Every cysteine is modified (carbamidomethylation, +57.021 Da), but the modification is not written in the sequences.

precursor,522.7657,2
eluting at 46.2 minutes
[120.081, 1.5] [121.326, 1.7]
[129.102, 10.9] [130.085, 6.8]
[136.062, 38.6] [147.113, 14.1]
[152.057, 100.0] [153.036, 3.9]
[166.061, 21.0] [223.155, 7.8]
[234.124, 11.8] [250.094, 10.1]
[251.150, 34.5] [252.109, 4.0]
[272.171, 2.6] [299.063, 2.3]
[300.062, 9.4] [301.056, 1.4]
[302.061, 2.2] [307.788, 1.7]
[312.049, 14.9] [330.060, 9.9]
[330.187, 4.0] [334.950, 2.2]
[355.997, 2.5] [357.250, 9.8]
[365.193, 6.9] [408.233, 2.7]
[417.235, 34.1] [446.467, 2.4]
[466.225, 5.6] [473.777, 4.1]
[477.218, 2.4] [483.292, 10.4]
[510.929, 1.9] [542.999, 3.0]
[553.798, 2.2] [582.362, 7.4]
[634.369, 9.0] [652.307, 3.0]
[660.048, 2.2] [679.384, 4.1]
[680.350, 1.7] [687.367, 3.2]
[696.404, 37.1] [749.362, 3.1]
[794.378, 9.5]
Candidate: IHNVGS(ph)PLK (confidence 99%)
Elemental formula: C43H74N13O15P | Theoretical neutral mass: 1043.5165 Da | Mass error: +0.3 ppm | Explained intensity: 41% | Bonds covered: 5 of 8 | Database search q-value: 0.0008 | Taxon: Homo sapiens | Measured neutral mass: 1043.517 Da | Stretches of unproven order: V4-S6, P7-L8
Interpreted peaks: {"y1-H2O": 129.102, "y1-NH3": 130.085, "y1": 147.113, "a2": 223.155, "b2": 251.150, "y3": 357.250, "b3": 365.193, "y8-H3PO4 2+": 417.235, "y8 2+": 466.225, "parent-H3PO4 2+": 473.777, "y5-H3PO4": 483.292, "y6-H3PO4": 582.362, "y7-H3PO4": 696.404, "y7": 794.378}

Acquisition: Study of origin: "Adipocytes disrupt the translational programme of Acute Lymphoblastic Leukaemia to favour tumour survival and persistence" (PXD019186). Organism(s): Homo sapiens. Recorded for this sample: strain: Nalm-6; material: leukaemia cells isolated from co-culture; health: acute lymphoblastic leukaemia; medium: RPMI 1640 with 10% FBS; extract: phosphopeptides (TiO2 enrichment). Proteins were digested with trypsin. Which instrument? Q Exactive.